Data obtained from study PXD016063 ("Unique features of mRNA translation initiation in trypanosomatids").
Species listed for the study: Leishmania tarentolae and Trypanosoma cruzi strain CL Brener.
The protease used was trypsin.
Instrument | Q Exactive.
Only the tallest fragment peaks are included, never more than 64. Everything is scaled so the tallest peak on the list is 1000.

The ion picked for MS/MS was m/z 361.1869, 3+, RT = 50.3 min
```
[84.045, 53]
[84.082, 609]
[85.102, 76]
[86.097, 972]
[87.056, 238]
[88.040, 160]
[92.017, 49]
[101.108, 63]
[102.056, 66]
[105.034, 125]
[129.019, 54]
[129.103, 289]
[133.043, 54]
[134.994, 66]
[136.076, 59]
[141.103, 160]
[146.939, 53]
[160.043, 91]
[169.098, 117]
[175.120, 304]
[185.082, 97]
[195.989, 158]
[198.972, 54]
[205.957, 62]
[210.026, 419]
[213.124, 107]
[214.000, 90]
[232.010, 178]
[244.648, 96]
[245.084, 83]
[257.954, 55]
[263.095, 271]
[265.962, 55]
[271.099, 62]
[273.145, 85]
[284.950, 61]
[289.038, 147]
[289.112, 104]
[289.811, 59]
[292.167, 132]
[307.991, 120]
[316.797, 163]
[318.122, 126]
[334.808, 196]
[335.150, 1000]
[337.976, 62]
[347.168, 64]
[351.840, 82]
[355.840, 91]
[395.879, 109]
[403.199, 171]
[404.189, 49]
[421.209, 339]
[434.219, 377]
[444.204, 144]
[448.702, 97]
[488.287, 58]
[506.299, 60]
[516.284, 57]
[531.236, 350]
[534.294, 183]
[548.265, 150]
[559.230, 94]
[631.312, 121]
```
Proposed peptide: KYELNVC[+57.0215]R (confidence 0.99)
Matched intensity: 53% | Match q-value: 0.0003 | Precursor neutral mass: 1080.539 Da | Order not shown by the fragments: K1-Y2
Peak annotations: 335.150 is y_2 | 86.097 is imm(L/I) | 84.082 is imm(K-NH3) | 434.219 is y_3 | 531.236 is y_4-NH3 | 421.209 is b_3 | 175.120 is y_1 | 87.056 is imm(N) | 534.294 is b_4 | 403.199 is b_3-H2O | 548.265 is y_4 | 292.167 is b_2 | 318.122 is y_2-NH3 | 631.312 is b_5-NH3 | 102.056 is imm(E) | 101.108 is a_1 | 506.299 is a_4 | 136.076 is imm(Y) | 516.284 is b_4-H2O | 133.043 is imm(C(cam)) | 84.045 is imm(E-H2O)